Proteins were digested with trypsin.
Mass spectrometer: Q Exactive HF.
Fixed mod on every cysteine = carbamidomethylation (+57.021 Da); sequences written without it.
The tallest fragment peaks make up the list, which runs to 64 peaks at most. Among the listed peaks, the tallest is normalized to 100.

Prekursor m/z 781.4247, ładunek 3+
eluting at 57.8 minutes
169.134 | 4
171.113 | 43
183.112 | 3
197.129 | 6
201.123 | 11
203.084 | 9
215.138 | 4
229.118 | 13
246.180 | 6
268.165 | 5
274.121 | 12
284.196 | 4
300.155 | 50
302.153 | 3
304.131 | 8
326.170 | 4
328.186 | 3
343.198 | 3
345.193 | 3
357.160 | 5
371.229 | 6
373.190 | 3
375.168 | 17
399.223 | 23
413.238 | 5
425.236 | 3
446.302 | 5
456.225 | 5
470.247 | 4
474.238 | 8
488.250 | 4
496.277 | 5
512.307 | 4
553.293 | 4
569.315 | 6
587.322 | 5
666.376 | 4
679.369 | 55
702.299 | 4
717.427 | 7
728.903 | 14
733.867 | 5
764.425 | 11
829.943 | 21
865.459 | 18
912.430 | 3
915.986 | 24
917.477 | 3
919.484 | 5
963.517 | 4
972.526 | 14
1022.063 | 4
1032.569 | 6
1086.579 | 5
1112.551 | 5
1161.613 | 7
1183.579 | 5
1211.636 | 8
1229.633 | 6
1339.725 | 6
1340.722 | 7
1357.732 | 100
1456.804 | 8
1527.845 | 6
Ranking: no confident match